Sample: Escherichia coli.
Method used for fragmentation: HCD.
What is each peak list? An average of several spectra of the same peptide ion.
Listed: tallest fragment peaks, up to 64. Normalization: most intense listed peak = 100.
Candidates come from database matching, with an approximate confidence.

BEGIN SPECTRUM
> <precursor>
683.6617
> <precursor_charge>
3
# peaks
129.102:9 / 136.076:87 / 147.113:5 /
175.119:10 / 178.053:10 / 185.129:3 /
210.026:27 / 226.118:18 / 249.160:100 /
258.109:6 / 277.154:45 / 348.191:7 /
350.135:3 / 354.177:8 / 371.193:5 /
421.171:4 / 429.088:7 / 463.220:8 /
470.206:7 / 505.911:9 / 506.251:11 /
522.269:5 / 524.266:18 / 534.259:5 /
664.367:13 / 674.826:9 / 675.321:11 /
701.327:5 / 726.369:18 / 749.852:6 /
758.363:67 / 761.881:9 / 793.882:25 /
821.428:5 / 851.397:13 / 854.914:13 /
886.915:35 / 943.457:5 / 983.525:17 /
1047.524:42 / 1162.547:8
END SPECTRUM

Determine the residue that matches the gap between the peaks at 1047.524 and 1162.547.
Gap of 115.023 observed, consistent with residue mass 115.027 for aspartate (D).

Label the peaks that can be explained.
136.076 imm Y | 175.119 y(1) | 185.129 LA internal | 226.118 PQ internal | 249.160 a(2) | 258.109 ADA internal | 277.154 b(2) | 348.191 b(3) | 354.177 PQQ internal | 371.193 LADA internal | 463.220 b(4) | 522.269 y(4) | 524.266 y(9)^2 | 534.259 b(5) | 701.327 y(12)-NH3^2 | 726.369 y(13)-CH4SO^2 | 749.852 y(13)-NH3^2 | 758.363 y(13)^2 | 761.881 y(14)-CH4SO^2 | 793.882 y(14)^2 | 821.428 y(7) | 851.397 y(15)^2 | 854.914 y(16)-CH4SO^2 | 886.915 y(16)^2 | 943.457 y(17)^2 | 983.525 y(9)-CH4SO | 1047.524 y(9) | 1162.547 y(10)

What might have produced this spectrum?
YLADAPQQDPEGNKTM(ox)VR 99%

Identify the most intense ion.
The peak at m/z 249.160 is a(2): the first 2 residues (YL), charge 1+, minus CO.

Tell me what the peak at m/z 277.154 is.
m/z 277.154 is assigned as b(2), that is, the first 2 residues (YL), charge 1+.

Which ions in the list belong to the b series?
b2, b3, b4 and b5.

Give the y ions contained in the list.
y1, y4, y7, y9, y10, y13, y14, y15, y16 and y17.